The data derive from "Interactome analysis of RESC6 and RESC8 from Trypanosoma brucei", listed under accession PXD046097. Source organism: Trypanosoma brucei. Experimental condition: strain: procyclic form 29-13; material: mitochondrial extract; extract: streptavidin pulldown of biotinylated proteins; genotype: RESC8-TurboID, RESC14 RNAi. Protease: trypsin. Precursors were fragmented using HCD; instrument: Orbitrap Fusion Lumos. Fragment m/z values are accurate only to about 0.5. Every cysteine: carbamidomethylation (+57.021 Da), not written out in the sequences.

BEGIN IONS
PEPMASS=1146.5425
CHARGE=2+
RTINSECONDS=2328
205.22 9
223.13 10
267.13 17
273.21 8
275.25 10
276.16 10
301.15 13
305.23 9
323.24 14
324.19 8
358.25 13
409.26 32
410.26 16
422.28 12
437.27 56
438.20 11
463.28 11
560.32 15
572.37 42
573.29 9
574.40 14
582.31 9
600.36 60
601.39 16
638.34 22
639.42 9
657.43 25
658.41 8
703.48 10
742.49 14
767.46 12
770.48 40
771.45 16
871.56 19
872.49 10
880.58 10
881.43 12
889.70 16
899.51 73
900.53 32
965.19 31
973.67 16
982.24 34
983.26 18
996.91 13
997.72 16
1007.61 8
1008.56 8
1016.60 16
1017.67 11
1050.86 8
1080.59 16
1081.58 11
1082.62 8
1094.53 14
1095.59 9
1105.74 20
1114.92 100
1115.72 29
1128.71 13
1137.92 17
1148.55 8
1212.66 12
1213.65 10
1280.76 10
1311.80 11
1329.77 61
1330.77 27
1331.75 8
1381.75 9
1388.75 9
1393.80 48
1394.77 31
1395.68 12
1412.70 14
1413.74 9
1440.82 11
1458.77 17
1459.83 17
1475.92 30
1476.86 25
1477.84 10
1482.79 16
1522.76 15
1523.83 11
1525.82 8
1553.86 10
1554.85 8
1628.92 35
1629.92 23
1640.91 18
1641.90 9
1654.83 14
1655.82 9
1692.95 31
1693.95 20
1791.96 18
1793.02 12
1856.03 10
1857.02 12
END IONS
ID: GLEHYGLEPTDAEIESEM[+15.9949]KK, 99%
Elemental formula: C98H154N24O37S | Calculated mass: 2291.0627 Da | Explained intensity: 44% | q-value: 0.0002 | Taxon: Trypanosoma brucei | Precursor neutral mass: 2291.070 Da | Residues whose order the peaks leave open: G1-H4, P9-D11, A12-E13, S16-E17
Ions assigned: [(275.25, "y2"), (409.26, "a4"), (422.28, "y3"), (437.27, "b4"), (438.20, "b4+i"), (572.37, "a5"), (582.31, "b5-18"), (600.36, "b5"), (601.39, "b5+i"), (638.34, "y5"), (657.43, "b6"), (658.41, "b6+i"), (742.49, "a7"), (767.46, "y6"), (770.48, "b7"), (771.45, "b7+i"), (871.56, "a8"), (880.58, "y7"), (881.43, "b8-18"), (899.51, "b8"), (900.53, "b8+i"), (1080.59, "y9"), (1081.58, "y9+i"), (1212.66, "b11"), (1213.65, "b11+i"), (1393.80, "y12"), (1394.77, "y12+i"), (1412.70, "b13"), (1413.74, "b13+i"), (1522.76, "y13"), (1523.83, "y13+i"), (1525.82, "b14"), (1654.83, "b15"), (1655.82, "b15+i"), (1692.95, "y15"), (1693.95, "y15+i"), (1856.03, "y16"), (1857.02, "y16+i")]